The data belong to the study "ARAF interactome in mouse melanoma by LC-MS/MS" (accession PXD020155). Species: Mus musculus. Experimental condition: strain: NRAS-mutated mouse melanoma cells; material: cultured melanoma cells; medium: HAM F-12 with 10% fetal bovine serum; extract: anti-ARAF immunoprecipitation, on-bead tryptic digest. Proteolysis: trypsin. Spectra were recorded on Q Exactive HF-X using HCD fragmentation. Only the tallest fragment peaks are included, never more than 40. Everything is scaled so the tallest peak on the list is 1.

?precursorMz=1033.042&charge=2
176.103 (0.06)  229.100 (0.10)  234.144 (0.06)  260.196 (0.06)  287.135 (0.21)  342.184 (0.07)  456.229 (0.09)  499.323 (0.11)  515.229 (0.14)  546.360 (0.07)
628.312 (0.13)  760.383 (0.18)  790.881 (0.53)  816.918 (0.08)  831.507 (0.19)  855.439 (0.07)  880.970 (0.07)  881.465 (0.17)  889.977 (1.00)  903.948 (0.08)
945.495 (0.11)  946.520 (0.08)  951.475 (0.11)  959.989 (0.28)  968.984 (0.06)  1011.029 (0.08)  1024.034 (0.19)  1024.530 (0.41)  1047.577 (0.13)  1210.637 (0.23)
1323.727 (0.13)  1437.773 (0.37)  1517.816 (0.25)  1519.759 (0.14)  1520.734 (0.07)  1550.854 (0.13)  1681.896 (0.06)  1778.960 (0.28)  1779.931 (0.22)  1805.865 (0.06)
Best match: TGQPMINLYTDRETGKLK
Assignment confidence: 99%
Elemental formula: C89H149N25O29S | Calculated monoisotopic mass: 2064.0674 Da | Observed mass: 2064.069 Da | Order taken from the database: T1-Q3, T10-D11, R12-E13, T14-K16
Peak assignments:
176.103 (0.06) [unknown]  229.100 (0.10) [int PM]  234.144 (0.06) [unknown]  260.196 (0.06) [y2+]  287.135 (0.21) [b3+]  342.184 (0.07) [int PMI]  456.229 (0.09) [int PMIN]  499.323 (0.11) [unknown]  515.229 (0.14) [b5+]  546.360 (0.07) [y5+]
628.312 (0.13) [b6+]  760.383 (0.18) [unknown]  790.881 (0.53) [unknown]  816.918 (0.08) [unknown]  831.507 (0.19) [y7+]  855.439 (0.07) [b8+]  880.970 (0.07) [y15-H2O++]  881.465 (0.17) [y15-NH3++]  889.977 (1.00) [y15++]  903.948 (0.08) [unknown]
945.495 (0.11) [y16-NH3++]  946.520 (0.08) [unknown]  951.475 (0.11) [b17-NH3++]  959.989 (0.28) [b17++]  968.984 (0.06) [unknown]  1011.029 (0.08) [unknown]  1024.034 (0.19) [prec-H2O++]  1024.530 (0.41) [prec-NH3++]  1047.577 (0.13) [y9+]  1210.637 (0.23) [y10+]
1323.727 (0.13) [y11+]  1437.773 (0.37) [y12+]  1517.816 (0.25) [unknown]  1519.759 (0.14) [unknown]  1520.734 (0.07) [unknown]  1550.854 (0.13) [y13+]  1681.896 (0.06) [y14+]  1778.960 (0.28) [y15+]  1779.931 (0.22) [unknown]  1805.865 (0.06) [unknown]